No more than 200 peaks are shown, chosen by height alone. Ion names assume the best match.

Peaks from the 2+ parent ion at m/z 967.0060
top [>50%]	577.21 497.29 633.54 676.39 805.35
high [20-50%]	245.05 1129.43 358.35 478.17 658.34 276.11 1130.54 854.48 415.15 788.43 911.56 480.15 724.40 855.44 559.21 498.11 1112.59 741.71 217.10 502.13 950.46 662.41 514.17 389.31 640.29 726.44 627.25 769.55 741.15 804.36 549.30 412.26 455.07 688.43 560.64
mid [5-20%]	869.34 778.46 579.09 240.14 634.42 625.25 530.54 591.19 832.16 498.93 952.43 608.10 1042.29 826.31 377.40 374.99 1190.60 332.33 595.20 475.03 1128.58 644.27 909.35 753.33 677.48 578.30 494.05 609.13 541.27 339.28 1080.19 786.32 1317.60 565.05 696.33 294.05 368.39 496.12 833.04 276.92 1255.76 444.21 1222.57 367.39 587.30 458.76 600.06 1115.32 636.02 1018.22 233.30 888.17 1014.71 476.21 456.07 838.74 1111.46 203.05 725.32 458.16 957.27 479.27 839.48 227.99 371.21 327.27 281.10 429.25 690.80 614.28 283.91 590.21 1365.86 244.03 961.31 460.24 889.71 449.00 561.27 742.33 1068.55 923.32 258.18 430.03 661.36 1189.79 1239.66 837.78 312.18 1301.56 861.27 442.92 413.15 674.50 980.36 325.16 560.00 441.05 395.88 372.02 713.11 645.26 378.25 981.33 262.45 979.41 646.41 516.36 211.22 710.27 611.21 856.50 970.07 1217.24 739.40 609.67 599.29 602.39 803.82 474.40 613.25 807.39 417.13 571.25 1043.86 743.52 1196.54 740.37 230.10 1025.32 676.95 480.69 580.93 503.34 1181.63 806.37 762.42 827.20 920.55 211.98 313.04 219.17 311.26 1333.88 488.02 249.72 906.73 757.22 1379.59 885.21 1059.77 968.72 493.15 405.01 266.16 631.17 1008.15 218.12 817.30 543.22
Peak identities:
ion	m/z
y2	219.17
y3	276.11
y8	805.35
y11	1129.43
b2	203.05
b4	478.17
b5	577.21
b6	676.39
b7	804.36
b10	1128.58
y4-H2O	371.21
b5-H2O	559.21
b6-H2O	658.34
a5	549.30
b4 isotope	479.27
b5 isotope	578.30
y8 isotope	806.37
y11 isotope	1130.54
Leading candidate: TTFQVVQPINGDPFIGSL, 99%
Mods: none
Molecular formula: C89H137N21O27
Intensity explained: 17%
Neutral mass: 1931.997 Da
Termini: one end was not made by the enzyme

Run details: Taxonomy: Arabidopsis thaliana. Recorded for this sample: genotype: DCS6 overexpression (YFP tag); treatment: immunoprecipitation bait DCS6 (YFP tag). Peptides were generated by digestion with trypsin. MS/MS on Orbitrap Fusion, fragmentation by HCD. MS2 resolution: low (0.5 m/z tolerance).